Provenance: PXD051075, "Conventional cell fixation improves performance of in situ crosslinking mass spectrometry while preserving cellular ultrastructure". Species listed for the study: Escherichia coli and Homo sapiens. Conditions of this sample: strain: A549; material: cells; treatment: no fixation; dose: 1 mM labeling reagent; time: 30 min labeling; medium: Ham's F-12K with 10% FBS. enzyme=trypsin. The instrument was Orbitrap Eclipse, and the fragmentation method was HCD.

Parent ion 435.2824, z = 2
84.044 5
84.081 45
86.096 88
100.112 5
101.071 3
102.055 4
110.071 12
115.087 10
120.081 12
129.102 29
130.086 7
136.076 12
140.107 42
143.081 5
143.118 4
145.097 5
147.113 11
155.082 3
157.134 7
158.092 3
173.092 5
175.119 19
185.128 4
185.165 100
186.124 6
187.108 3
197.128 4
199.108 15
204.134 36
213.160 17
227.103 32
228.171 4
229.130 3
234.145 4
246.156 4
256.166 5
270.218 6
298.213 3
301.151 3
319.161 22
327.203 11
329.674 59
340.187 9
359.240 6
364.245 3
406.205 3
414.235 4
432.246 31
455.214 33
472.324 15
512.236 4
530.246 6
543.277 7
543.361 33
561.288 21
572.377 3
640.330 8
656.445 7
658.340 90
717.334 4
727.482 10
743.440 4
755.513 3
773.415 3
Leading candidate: AAK[Propionyl]ALLAR (75%)
Neutral mass: 868.550 Da
Assigned peaks: 175.119 y1, 246.156 y2, 359.240 y3, 472.324 y4, 543.361 y5, 727.482 y6, 364.245 y6^2, 143.081 b2, 327.203 b3, 256.166 b5^2, 158.092 y1-17, 229.130 y2-17, 115.087 a2, 298.213 int. ALL, 86.096 L/I immonium